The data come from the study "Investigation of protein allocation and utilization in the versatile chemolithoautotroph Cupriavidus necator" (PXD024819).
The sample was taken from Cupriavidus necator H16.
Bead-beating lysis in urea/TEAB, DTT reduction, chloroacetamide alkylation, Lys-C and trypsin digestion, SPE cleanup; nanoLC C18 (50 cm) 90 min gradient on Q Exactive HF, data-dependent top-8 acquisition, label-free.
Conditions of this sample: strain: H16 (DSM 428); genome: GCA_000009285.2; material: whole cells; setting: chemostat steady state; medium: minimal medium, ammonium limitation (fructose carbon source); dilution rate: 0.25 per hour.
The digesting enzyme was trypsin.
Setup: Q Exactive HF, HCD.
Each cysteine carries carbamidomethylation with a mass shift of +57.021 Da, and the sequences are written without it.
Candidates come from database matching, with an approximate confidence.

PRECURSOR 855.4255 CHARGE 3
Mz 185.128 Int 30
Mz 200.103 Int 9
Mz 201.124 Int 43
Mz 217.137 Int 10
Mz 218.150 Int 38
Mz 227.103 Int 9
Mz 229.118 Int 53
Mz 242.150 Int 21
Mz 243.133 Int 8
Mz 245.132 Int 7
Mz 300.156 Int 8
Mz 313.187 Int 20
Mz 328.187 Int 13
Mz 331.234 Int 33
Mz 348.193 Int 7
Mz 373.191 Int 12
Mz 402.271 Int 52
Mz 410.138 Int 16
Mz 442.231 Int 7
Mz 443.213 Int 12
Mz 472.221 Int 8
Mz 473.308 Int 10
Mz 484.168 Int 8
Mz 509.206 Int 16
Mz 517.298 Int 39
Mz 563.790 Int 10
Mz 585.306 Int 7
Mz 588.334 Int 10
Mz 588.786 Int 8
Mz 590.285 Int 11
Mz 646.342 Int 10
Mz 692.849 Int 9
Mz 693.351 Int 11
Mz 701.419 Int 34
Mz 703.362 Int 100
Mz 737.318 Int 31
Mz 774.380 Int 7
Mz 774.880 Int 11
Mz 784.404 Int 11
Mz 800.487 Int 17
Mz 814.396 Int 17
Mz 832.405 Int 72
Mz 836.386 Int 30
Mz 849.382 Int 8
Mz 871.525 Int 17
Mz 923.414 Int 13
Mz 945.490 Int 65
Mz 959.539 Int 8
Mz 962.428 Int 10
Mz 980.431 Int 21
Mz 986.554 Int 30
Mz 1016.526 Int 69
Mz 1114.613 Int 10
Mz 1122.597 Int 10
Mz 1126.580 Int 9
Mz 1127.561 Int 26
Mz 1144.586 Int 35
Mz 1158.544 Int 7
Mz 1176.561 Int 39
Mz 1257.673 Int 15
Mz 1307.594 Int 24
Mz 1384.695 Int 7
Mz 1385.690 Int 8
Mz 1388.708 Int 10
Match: DLVDFM(+15.99)VSGPVMIQALEGEN(+0.98)AIAK
Certainty: very high
Alternative assignments: none found
Modified residues: oxidation on M6 and deamidation on N20
Chemical formula: C112H182N26O38S2
Calculated monoisotopic mass: 2563.2550 Da
Precursor error: -0.1 ppm
Cleavages seen: 20 of 23
Protein match: Nucleoside diphosphate kinase (ndk, Q0K958)
Residues: 62-85
Measured neutral mass: 2563.255 Da
Residues whose order the peaks leave open: D1-L2, P10-V11, A23-K24
Fragment annotation:
ion	m/z
y7	703.362
y8	832.405
y10	1016.526
y9	945.490
b2	229.118
y4	402.271
a2	201.124
b11	1176.561
y5	517.298
y2	218.150
y11	1144.586
y3	331.234
b6	737.318
int. AL	185.128
b7	836.386
y11-NH3	1127.561
b12	1307.594
int. IQ	242.150
b9	980.431
int. IQA	313.187
y8-H2O	814.396
int. DFM(+15.99)	410.138
int. VDFM(+15.99)	509.206
y12	1257.673
b8	923.414
b3	328.187
int. MIQ	373.191
b4	443.213
b5	590.285
y15-NH3++	784.404
y11-H2O++	563.790
y6	646.342
y13	1388.708
int. MI-CO	217.137
b9-H2O	962.428
int. QA	200.103
y11-H2O	1126.580
int. LEG	300.156
int. LE	243.133
int. MI	245.132
b11-H2O	1158.544
int. QALE	442.231